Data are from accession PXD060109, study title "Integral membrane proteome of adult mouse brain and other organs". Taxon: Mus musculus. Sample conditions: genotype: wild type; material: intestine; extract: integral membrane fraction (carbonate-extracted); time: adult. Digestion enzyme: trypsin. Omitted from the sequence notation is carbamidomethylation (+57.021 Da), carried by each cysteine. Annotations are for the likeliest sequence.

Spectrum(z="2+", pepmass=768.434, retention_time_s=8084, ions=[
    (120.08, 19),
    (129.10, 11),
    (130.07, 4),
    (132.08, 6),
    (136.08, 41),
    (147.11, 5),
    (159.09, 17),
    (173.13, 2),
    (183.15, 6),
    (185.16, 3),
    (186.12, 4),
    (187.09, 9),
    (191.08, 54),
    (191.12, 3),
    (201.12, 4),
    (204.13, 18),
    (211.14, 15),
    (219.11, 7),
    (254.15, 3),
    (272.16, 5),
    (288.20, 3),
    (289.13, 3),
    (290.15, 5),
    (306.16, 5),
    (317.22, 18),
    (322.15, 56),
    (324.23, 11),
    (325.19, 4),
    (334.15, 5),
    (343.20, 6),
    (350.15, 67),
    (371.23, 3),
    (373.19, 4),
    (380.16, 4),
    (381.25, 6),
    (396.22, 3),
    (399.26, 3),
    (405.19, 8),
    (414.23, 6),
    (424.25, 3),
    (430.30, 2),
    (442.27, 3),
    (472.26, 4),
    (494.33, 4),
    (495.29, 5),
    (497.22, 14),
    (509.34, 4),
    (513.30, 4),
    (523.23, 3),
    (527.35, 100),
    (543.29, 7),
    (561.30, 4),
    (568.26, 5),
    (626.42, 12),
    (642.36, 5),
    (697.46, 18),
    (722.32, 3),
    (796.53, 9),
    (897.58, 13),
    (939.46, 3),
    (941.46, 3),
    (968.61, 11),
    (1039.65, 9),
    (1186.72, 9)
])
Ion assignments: [(120.08, "imm(F)"), (129.10, "y1-H2O"), (136.08, "imm(Y)"), (147.11, "y1"), (159.09, "imm(W)"), (173.13, "int(TV-CO)"), (183.15, "int(PL-CO)"), (186.12, "y2-H2O"), (191.12, "int(FA-CO)"), (201.12, "int(TV)"), (204.13, "y2"), (211.14, "int(PL)"), (219.11, "int(FA)"), (254.15, "int(ATV-H2O)"), (272.16, "int(ATV)"), (290.15, "int(FAA)"), (306.16, "int(WF-CO)"), (317.22, "y3"), (322.15, "a2"), (324.23, "int(PLI)"), (334.15, "int(WF)"), (343.20, "int(AATV)"), (350.15, "b2"), (371.23, "int(TVAV)"), (381.25, "int(AVPL)"), (405.19, "int(WFA)"), (430.30, "y4"), (497.22, "b3"), (527.35, "y5"), (568.26, "b4"), (626.42, "y6"), (697.46, "y7"), (722.32, "b6-H2O"), (796.53, "y8"), (897.58, "y9"), (968.61, "y10"), (1039.65, "y11"), (1186.72, "y12")]
First choice: YWFAATVAVPLIGK
Estimated probability: 0.99
PTMs: none
Monoisotopic mass: 1534.8548 Da
Intensity explained: 78%
Cleavages seen: 12 of 13
Taxon: Mus musculus
Observed mass: 1534.853 Da
Order not shown by the fragments: Y1-W2